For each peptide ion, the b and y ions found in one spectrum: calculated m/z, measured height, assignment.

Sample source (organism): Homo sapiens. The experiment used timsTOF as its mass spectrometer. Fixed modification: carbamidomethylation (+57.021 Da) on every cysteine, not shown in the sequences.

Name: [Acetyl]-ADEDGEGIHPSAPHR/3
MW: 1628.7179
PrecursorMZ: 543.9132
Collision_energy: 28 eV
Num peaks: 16
229.082 36 b2
312.178 27 y2
401.209 69 y7^2
409.231 28 y3
473.151 34 b4
480.268 29 y4
486.262 42 y9^2
550.783 28 y10^2
567.300 69 y5
579.294 72 y11^2
636.808 100 y12^2
664.353 67 y6
701.329 38 y13^2
758.842 78 y14^2
801.411 34 y7
971.517 10 y9

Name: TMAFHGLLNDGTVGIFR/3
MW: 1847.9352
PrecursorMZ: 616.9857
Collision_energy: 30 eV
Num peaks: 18
322.187 76 y2
379.686 100 b7^2
435.271 70 y3
492.293 72 y4
546.296 81 y10^2
588.260 39 b5
591.361 94 y5
692.409 63 y6
699.878 43 y13^2
749.430 78 y7
758.365 14 b7
864.457 32 y8
871.449 43 b8
874.451 62 y16^2
985.492 35 b9
1100.519 43 b10
1157.541 47 b11
1258.589 25 b12

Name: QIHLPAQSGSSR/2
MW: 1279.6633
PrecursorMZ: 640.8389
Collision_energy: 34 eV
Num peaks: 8
379.209 99 b3
492.293 54 b4
621.295 59 y6
692.332 69 y7
788.441 40 b7
789.385 100 y8
902.469 50 y9
1106.559 63 b11

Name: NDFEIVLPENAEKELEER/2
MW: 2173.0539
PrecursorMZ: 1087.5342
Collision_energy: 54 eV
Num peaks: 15
304.162 79 y2
377.146 93 b3
506.188 88 b4
546.288 85 y4
619.272 89 b5
675.331 93 y5
718.341 89 b6
803.426 74 y6
831.425 87 b7
932.468 100 y7
1246.591 59 y10
1343.644 65 y11
1456.728 10 y12
1555.796 34 y13
1668.880 11 y14

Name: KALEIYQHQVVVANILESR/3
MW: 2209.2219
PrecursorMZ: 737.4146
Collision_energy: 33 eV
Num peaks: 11
555.350 23 b5
556.298 100 b9^2
704.901 63 b12^2
718.413 71 b6
731.405 40 y6
802.442 15 y7
901.510 29 y8
983.531 31 b8
1006.052 37 y17^2
1041.571 26 y18^2
1099.647 9 y10

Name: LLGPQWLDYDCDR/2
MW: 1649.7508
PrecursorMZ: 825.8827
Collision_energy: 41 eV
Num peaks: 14
284.197 88 b3
290.146 100 y2
450.177 65 y3
509.308 67 b5
565.203 51 y4
695.388 69 b6
728.267 52 y5
808.472 86 b7
843.294 95 y6
923.499 46 b8
956.378 74 y7
1142.457 65 y8
1270.516 81 y9
1424.590 20 y11